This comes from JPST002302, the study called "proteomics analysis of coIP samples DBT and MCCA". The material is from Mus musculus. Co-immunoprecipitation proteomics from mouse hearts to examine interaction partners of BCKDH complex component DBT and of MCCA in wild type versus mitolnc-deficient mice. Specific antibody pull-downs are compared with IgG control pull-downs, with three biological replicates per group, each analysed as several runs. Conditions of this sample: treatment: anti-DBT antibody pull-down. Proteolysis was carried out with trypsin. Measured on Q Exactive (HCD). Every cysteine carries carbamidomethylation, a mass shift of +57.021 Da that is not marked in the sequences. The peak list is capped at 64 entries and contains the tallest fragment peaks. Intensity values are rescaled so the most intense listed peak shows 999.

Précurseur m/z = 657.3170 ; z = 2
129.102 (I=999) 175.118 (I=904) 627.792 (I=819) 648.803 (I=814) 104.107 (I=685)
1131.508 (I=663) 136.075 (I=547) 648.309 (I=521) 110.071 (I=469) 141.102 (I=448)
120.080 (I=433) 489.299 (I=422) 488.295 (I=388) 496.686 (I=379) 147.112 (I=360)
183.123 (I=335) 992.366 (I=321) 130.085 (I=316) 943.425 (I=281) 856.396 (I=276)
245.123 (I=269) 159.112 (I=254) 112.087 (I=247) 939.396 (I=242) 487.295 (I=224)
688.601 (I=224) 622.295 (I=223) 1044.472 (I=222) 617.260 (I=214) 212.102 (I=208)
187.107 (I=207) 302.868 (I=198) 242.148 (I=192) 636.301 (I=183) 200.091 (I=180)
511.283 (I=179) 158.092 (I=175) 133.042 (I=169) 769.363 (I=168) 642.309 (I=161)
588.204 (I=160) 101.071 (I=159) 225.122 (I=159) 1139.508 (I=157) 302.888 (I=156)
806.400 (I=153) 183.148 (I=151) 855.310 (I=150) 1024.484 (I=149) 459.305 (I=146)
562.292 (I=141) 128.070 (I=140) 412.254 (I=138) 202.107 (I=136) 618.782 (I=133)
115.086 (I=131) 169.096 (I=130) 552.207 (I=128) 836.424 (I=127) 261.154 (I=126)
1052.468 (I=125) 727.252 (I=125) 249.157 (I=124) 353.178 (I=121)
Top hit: [Delta:H(2)C(2)]-RSTSSFSCLSR
ID confidence: 0.85
PTMs: an acetaldehyde adduct on the N-terminus
Calculated mass: 1312.6194 Da
Error: +0.0 ppm
Intensity explained: 36%
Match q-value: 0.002
Taxon: Homo sapiens
Precursor neutral mass: 1312.619 Da
Order not shown by the fragments: S7-C8
Annotation: R-NH3 immonium at 112.087; F immonium at 120.080; C(cam) immonium at 133.042; y1-NH3 at 158.092; y1 at 175.118; b1 at 183.123; y2-NH3 at 245.123; y5 at 622.295; precursor-H2O²⁺ at 648.309; precursor-NH3²⁺ at 648.803; y6 at 769.363; y7 at 856.396; b8 at 939.396; y8 at 943.425; a9 at 1024.484; y9 at 1044.472; b9 at 1052.468; y10 at 1131.508; b10 at 1139.508